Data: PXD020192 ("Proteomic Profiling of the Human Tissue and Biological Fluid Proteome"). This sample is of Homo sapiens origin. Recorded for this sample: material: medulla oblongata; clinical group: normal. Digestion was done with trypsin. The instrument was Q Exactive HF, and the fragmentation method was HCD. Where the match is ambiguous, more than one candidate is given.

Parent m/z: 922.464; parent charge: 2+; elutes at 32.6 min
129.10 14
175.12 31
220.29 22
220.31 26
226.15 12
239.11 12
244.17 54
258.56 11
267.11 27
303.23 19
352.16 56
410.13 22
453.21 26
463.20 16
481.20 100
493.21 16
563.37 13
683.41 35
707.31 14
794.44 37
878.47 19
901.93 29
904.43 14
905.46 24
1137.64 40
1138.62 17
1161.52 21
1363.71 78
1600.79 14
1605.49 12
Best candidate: VN(+0.98)HEPEPAGGATPGATLPK
Certainty: fairly confident, 85%
Chemical formula: C80H126N22O28
Matched intensity: 63%
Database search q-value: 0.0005
Protein match: Myc box-dependent-interacting protein 1 (BIN1, O00499)
Taxon: Homo sapiens
Stretches of unproven order: V1-H3, P5-E6, P7-T12, P13-L17, P18-K19
Ion assignments:
- 244.17: y2
- 683.41: y7
- 1137.64: y13
- 1363.71: y15
- 352.16: b3
- 481.20: b4
- 707.31: b6
- 1161.52: b12
- 1600.79: b17
- 129.10: y1-H2O
- 463.20: b4-H2O
- 453.21: a4
- 239.11: int(HE-CO)
- 267.11: int(HE)
- 493.21: int(HEPE)